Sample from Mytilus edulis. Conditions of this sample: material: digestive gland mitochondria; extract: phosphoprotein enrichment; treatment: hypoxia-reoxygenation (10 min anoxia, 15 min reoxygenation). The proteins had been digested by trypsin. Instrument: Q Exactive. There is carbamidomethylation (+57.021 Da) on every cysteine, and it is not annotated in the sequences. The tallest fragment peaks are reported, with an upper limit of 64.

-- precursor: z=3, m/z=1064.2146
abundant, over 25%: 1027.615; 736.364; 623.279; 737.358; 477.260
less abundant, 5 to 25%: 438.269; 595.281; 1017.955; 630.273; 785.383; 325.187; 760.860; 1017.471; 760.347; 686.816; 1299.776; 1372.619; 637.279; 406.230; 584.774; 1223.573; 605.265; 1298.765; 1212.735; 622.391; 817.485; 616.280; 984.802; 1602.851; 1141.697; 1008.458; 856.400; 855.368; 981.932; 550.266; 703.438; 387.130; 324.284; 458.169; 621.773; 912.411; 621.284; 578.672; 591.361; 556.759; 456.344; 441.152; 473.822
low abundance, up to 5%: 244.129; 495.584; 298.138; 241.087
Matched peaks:
406.230,y4
477.260,y5 +A
703.438,y7 +LI
817.485,y8 +N
1027.615,y10 +PI
1298.765,y13 +SAL
623.279,b5
736.364,b6 +I
550.266,b9²⁺ +PEH
630.273,b10²⁺ +C
1372.619,b11 +I
686.816,b11²⁺
760.347,b12²⁺ +F
605.265,b5-H2O
621.284,b10-H2O²⁺
621.773,b10-NH3²⁺
981.932,b17-NH3²⁺
1017.471,b18-NH3²⁺
595.281,a5
244.129,internal-ATA
325.187,internal-PIN
438.269,internal-LPIN
622.391,internal-PINLIA
637.279,internal-PEHCI
1299.776,y13 isotope
Top candidate: EVEQHIPEHCIFASNTSALPINLIATASK
How sure: 90%
Modifications: only the fixed ones
Molecular formula: C140H224N38O45S
Error: +2.9 ppm
Intensity explained: 65%
Bond coverage: 12 of 28
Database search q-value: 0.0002
Protein: enoyl-CoA hydratase (MEDL_21747, A0A8S3RDS9)
Protein positions: 462-490
Measured neutral mass: 3189.622 Da